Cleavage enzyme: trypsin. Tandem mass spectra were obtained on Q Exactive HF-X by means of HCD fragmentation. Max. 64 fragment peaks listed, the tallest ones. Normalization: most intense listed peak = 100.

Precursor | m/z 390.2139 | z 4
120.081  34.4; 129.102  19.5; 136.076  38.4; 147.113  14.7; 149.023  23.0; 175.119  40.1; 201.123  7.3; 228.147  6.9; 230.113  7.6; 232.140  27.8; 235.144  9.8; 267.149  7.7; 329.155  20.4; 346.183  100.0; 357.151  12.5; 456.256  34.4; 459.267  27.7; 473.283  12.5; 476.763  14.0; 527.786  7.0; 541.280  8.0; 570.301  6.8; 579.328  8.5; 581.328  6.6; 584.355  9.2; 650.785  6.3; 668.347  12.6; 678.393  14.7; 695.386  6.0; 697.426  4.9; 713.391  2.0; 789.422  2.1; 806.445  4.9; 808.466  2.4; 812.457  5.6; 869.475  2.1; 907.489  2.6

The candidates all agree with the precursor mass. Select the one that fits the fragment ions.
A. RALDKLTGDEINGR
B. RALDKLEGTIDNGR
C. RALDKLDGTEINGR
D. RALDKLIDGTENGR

C
Totals of matched b and y ions: 8 for A, 7 for B, 10 for C and 7 for D.

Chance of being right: 99%
Interpreted peaks:
175.12 y1
232.14 y2
346.18 y3
459.27 y4
228.15 b2
456.26 b4
584.36 b5
697.43 b6
812.46 b7
869.48 b8
329.16 y3-NH3
570.30 y5-H2O
476.76 b9-H2O++
541.28 b10-H2O++